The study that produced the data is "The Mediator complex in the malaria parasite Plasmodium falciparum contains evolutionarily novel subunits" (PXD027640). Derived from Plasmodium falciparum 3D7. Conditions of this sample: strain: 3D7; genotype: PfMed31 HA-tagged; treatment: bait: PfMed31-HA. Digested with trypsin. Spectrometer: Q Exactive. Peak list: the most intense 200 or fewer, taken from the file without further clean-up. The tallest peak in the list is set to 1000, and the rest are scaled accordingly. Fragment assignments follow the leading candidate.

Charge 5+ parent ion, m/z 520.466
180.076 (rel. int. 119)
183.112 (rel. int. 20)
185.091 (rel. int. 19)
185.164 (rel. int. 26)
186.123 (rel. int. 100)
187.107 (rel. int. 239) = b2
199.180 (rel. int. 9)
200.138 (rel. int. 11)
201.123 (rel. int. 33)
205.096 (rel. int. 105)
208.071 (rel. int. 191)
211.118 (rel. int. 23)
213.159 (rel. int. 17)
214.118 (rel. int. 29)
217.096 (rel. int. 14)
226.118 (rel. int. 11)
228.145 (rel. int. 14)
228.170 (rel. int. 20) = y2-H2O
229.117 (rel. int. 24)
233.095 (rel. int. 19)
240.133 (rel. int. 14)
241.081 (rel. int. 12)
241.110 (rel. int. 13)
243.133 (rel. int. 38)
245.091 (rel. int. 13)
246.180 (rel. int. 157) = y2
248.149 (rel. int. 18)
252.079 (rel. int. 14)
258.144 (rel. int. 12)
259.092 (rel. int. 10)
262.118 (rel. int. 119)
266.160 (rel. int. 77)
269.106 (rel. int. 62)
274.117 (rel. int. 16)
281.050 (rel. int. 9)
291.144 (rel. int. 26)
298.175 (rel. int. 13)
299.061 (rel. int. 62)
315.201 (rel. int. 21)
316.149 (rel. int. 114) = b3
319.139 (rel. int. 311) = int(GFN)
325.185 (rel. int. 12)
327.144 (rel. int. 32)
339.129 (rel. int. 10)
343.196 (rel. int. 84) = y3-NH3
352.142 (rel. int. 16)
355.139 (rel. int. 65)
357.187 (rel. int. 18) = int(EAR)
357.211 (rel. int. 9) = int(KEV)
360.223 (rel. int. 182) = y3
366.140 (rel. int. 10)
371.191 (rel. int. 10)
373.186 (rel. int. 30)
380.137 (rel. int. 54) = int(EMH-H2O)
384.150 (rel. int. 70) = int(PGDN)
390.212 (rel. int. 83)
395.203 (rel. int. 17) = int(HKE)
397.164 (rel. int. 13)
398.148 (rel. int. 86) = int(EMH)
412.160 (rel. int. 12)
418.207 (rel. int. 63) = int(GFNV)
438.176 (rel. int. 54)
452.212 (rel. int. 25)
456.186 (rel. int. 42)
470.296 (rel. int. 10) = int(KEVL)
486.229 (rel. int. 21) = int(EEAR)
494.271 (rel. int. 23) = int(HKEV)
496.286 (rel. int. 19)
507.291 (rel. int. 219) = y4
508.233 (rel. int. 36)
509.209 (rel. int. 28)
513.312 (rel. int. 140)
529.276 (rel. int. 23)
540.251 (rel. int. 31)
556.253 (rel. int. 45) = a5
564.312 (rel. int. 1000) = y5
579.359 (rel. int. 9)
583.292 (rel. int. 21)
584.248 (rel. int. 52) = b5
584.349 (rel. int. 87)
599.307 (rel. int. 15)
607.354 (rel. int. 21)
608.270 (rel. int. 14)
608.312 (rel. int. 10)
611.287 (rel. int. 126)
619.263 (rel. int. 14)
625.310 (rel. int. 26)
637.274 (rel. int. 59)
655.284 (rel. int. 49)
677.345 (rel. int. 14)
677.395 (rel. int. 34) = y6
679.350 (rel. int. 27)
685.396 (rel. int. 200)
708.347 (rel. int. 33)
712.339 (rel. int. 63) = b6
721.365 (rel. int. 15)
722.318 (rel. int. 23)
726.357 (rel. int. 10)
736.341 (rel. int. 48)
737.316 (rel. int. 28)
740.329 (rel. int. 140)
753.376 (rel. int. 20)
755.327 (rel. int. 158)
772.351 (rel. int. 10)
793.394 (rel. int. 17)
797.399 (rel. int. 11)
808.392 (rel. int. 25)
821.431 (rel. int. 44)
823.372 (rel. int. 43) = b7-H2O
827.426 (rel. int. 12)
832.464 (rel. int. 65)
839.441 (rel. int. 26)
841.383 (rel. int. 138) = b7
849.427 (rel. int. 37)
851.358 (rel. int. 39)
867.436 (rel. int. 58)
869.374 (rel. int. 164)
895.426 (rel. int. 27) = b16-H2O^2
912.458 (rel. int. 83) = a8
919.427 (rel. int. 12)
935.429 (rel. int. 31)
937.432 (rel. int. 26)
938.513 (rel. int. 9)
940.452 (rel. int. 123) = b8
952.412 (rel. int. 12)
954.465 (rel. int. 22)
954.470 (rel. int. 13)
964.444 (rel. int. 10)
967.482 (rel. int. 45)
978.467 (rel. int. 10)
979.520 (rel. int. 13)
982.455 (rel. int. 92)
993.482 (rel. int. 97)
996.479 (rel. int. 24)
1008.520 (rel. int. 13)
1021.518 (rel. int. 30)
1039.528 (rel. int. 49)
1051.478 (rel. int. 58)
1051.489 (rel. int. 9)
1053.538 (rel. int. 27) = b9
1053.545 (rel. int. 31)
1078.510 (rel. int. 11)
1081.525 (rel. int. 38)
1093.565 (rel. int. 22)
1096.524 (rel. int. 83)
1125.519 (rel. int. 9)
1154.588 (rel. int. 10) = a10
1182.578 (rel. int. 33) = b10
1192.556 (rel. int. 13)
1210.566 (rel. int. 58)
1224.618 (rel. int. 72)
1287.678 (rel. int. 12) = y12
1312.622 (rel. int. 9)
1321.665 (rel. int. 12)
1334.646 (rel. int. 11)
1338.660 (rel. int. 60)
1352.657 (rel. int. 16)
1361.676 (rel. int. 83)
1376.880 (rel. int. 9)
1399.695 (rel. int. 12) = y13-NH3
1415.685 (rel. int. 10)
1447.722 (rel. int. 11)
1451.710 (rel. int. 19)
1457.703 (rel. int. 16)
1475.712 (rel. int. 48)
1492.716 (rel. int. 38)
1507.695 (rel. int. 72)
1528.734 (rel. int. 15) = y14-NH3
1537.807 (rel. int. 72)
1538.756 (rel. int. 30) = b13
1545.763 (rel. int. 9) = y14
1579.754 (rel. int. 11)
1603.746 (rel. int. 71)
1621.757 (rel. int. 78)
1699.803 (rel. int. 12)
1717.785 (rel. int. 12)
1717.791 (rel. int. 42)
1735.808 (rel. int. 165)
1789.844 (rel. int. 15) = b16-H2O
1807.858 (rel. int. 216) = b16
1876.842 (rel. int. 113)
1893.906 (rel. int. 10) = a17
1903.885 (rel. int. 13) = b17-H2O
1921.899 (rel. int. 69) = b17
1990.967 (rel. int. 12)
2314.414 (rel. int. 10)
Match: SVEMHKEVLEEARPGDNIGFNVK
Confidence: 99%
Share of listed intensity explained: 40%
Protein's organism: Plasmodium falciparum
Neutral mass: 2597.294 Da
Stretches of unproven order: S1-V2, M4-H5, A12-R13, P14-D16, V22-K23